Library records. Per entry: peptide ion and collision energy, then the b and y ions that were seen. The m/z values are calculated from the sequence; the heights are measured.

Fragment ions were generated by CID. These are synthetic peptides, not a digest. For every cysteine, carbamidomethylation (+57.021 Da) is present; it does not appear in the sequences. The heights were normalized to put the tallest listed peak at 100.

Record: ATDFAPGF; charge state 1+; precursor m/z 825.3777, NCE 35
BEGIN PEAKS
288.119;3 b3
320.160;68 y3
391.198;11 y4
435.187;4 b4
506.225;100 b5
538.266;2 y5
603.277;3 b6
653.293;1 y6
660.299;8 b7
END PEAKS

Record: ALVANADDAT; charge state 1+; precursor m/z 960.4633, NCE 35
BEGIN PEAKS
355.234;2 b4
469.277;5 b5
540.314;11 b6
606.237;9 y6
655.341;13 b7
677.274;13 y7
770.368;33 b8
776.342;8 y8
841.405;100 b9
889.426;2 y9
END PEAKS

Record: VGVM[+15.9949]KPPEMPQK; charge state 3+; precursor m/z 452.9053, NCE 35
BEGIN PEAKS
157.097;3 b2
256.166;2 b3
372.224;3 y3
403.201;2 b4
413.710;7 y7²⁺
427.726;3 b8²⁺
477.758;5 y8²⁺
493.246;2 b9²⁺
503.265;4 y4
531.296;2 b5
541.772;1 b10²⁺
551.275;32 y9²⁺
600.809;29 y10²⁺
605.802;3 b11²⁺
629.320;100 y11²⁺
729.360;3 y6
826.413;9 y7
985.485;1 b9
END PEAKS

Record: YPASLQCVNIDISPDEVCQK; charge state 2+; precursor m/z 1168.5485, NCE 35
BEGIN PEAKS
419.193;2 b4
435.202;9 y3
532.277;1 b5
534.270;6 y4
595.772;2 y10²⁺
652.314;1 y11²⁺
660.335;8 b6
663.313;13 y5
709.335;1 y12²⁺
778.340;4 y6
820.366;4 b7
838.885;2 y14²⁺
875.393;53 y7
919.434;4 b8
959.456;6 y16²⁺
962.425;100 y8
1002.972;3 y17²⁺
1033.477;5 b9
1075.509;21 y9
1087.017;8 y19²⁺
1146.561;10 b10
1190.536;36 y10
1261.588;12 b11
1303.620;10 y11
1374.672;48 b12
1417.663;23 y12
1461.704;12 b13
1516.731;8 y13
1558.757;2 b14
1673.784;11 b15
1676.762;23 y14
1802.827;3 b16
1804.820;5 y15
1901.895;5 b17
1917.904;4 y16
END PEAKS

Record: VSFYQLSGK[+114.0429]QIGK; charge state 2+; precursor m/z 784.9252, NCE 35
BEGIN PEAKS
317.218;9 y3
334.176;6 b3
372.722;4 y6²⁺
416.238;4 y7²⁺
445.277;24 y4
472.780;4 y8²⁺
497.239;8 b4
536.809;7 y9²⁺
562.790;4 b9²⁺
618.341;30 y10²⁺
625.298;14 b5
626.820;7 b10²⁺
683.362;15 b11²⁺
687.415;20 y5
691.875;47 y11²⁺
711.872;13 b12²⁺
735.391;34 y12²⁺
738.382;51 b6
744.436;77 y6
825.414;10 b7
831.468;100 y7
882.436;6 b8
944.552;80 y8
1072.611;35 y9
1124.573;19 b9
1235.674;12 y10
1252.632;13 b10
1365.716;37 b11
1382.743;2 y11
1422.738;10 b12
END PEAKS